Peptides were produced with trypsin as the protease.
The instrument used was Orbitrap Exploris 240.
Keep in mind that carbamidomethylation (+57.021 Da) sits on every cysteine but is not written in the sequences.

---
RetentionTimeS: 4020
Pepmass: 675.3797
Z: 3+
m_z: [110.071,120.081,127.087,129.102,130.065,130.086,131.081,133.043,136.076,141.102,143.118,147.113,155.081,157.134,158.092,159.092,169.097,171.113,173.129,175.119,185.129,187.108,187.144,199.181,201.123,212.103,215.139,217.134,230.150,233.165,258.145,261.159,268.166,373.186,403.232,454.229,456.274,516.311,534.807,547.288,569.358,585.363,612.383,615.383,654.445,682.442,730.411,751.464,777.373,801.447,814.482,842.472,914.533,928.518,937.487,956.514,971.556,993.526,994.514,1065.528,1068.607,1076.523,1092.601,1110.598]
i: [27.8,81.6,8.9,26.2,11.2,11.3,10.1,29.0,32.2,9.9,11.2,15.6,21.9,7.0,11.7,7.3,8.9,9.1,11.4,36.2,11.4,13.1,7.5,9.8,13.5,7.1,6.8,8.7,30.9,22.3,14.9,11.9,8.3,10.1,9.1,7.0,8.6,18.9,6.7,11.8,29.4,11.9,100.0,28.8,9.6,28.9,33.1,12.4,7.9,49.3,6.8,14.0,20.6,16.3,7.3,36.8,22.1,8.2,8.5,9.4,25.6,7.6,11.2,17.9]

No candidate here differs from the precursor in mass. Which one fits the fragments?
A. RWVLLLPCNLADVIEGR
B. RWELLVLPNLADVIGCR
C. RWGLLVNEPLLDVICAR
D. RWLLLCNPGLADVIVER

D.

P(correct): 90%
Matched peaks: y7 (801.447), b7 (956.514), y1 (175.119), y6 (730.411), b4 (569.358), C(cam) immonium (133.043), b5 (682.442), y5 (615.383), y10 (1068.607), y9 (971.556), y8 (914.533), y4 (516.311), b9 (1110.598), a7 (928.518), b6 (842.472), b9-NH3++ (547.288), y1-NH3 (158.092), a5 (654.445), y3 (403.232), b3 (456.274), internal PGL (268.166), W immonium (159.092), internal PGLAD (454.229), a6 (814.482), y10++ (534.807)